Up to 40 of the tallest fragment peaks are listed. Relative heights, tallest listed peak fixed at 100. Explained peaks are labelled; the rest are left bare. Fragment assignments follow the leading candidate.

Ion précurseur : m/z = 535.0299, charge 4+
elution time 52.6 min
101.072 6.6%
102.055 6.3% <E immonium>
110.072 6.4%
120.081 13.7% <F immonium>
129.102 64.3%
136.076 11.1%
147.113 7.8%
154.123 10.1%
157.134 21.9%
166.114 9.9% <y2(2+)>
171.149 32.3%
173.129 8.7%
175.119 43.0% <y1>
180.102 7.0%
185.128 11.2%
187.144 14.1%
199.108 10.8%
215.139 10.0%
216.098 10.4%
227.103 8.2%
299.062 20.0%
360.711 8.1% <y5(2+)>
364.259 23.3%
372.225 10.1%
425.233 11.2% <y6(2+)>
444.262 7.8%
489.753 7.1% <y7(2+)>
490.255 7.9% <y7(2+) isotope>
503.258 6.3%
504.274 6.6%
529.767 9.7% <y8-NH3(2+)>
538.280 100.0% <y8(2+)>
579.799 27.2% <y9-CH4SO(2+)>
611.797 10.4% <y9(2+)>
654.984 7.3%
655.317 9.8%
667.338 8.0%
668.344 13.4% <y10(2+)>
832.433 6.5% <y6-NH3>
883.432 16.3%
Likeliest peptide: KLKTEDSLM[Oxidation]PEEEFLRR, 99%
Formula: C92H153N25O31S | Matched intensity: 43% | Precursor neutral mass: 2136.090 Da

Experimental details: The sample was sourced from Homo sapiens. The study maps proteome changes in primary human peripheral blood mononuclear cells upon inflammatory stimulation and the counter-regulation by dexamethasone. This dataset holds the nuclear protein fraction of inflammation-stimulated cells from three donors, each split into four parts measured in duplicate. Recorded for this sample: material: peripheral blood mononuclear cells; treatment: inflammatory stimulation; extract: nuclear proteins; method: Q Exactive LC-MS/MS. Cleaved with trypsin. Note that fragmentation was by HCD.